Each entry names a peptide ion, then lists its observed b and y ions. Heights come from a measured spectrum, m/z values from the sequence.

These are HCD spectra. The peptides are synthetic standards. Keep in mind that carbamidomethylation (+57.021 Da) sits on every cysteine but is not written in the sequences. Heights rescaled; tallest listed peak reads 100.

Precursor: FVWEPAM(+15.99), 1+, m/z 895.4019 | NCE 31
166.0532 : 23 y1
237.0903 : 25 y2
247.1441 : 8 b2
334.1431 : 100 y3
433.2234 : 8 b3
463.1857 : 4 y4
562.2660 : 7 b4
659.3188 : 2 b5

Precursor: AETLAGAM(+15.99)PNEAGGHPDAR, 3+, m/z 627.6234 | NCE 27
175.1190 : 2 y1
201.0870 : 21 b2
246.1561 : 24 y2
302.1347 : 29 b3
390.6910 : 2 y8^2
415.2187 : 9 b4
455.2123 : 2 y9^2
458.2358 : 18 y4
486.2558 : 7 b5
512.2338 : 2 y10^2
560.7601 : 61 y11^2
595.2947 : 3 y5
614.3144 : 2 b7
634.2778 : 26 y12^2
652.3162 : 3 y6
669.7964 : 11 y13^2
698.3071 : 92 y14^2
709.3376 : 13 y7
733.8257 : 100 y15^2
761.3498 : 2 b8
780.3748 : 11 y8
790.3677 : 18 y16^2
840.8915 : 18 y17^2
909.4173 : 4 y9
1023.4603 : 2 y10
1120.5131 : 34 y11

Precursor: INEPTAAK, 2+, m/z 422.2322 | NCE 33
147.1128 : 15 y1
218.1499 : 18 y2
228.1343 : 28 b2
244.1474 : 4 y5^2
289.1870 : 22 y3
357.1768 : 4 b3
390.2347 : 14 y4
487.2875 : 100 y5
616.3301 : 24 y6
626.3144 : 2 b6
730.3730 : 63 y7

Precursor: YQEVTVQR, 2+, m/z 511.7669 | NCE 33
175.1190 : 11 y1
292.1292 : 25 b2
303.1775 : 6 y2
402.2459 : 8 y3
421.1718 : 8 b3
430.2352 : 2 y7^2
503.2936 : 29 y4
602.3621 : 32 y5
731.4046 : 100 y6
859.4632 : 10 y7

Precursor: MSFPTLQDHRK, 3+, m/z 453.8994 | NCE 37
147.1128 : 10 y1
219.0798 : 15 b2
303.2139 : 9 y2
342.1828 : 4 y5^2
398.7249 : 11 y6^2
440.2728 : 100 y3
449.2487 : 19 y7^2
497.7751 : 37 y8^2
555.2997 : 25 y4
571.3093 : 2 y9^2
683.3583 : 34 y5
796.4424 : 33 y6
897.4901 : 37 y7
994.5428 : 28 y8

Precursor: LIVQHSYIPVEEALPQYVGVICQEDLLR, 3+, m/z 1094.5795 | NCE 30
175.1190 : 15 y1
227.1754 : 2 b2
288.2030 : 4 y2
401.2871 : 21 y3
516.3140 : 9 y4
591.3613 : 8 b5
640.3559 : 11 b11^2
645.3566 : 10 y5
678.3933 : 10 b6
704.8772 : 9 b12^2
740.3958 : 7 b13^2
773.4152 : 8 y6
841.4567 : 26 b7
845.4351 : 14 y14^2
933.4459 : 29 y7
954.5407 : 100 b8
1046.5299 : 34 y8
1145.5983 : 12 y9
1150.6619 : 11 b10
1202.6198 : 58 y10
1279.7045 : 4 b11
1301.6882 : 22 y11
1302.6725 : 26 y22^2
1464.7516 : 13 y12
1479.7842 : 9 b13
1592.8683 : 21 b14
1689.8629 : 24 y14

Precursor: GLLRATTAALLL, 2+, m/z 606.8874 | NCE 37
132.1019 : 3 y1
245.1860 : 18 y2
392.7374 : 4 b8^2
428.2560 : 3 b9^2
440.2980 : 3 b4
511.3351 : 1 b5
612.3828 : 2 b6
713.4304 : 3 b7
784.4676 : 22 b8
855.5047 : 100 b9
968.5887 : 74 b10
1081.6729 : 4 b11